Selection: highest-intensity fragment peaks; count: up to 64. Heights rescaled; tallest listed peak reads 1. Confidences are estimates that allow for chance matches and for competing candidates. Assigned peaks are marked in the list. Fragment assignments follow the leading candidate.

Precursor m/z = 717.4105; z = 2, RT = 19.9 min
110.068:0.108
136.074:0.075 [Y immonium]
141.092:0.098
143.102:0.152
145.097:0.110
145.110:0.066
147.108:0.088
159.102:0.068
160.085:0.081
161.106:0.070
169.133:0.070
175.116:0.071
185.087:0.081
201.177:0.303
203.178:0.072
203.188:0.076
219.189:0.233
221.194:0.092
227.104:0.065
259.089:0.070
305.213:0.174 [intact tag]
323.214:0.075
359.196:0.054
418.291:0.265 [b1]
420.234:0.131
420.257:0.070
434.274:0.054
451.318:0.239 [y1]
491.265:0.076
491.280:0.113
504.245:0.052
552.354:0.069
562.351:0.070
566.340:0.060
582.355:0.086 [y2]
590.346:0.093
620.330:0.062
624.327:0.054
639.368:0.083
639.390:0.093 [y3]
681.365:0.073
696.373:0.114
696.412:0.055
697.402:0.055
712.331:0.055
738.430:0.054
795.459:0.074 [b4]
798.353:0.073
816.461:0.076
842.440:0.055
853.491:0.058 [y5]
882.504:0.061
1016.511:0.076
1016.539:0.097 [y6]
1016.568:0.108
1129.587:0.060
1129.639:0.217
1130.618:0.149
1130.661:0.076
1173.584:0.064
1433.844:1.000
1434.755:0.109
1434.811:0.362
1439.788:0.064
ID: [iTRAQ8plex]-IYDVGMK[iTRAQ8plex]
Assignment confidence: strong
Modifications: an iTRAQ 8-plex tag on the N-terminus and an iTRAQ 8-plex tag on K7; Chemical formula: C51[13C]14H108N14[15N]2O17S; Mass error: -10.1 ppm; Explained intensity: 16%; Backbone bonds with an ion: 5 of 6; Measured neutral mass: 1432.806 Da; Order taken from the database: D3-V4

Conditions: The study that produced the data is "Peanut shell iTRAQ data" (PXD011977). The sample analysed here came from Arachis hypogaea. iTRAQ-labelled peptides pooled, fractionated by high-pH (pH 9.8) reversed-phase HPLC on a Prominence system, fractions analysed on a TripleTOF 5600. Conditions of this sample: run type: fraction series; material: shell; extract: high-pH reversed-phase peptide fraction; itraq channels: mixed treatment conditions. For digestion, trypsin was used. The measurements were made on TripleTOF 5600.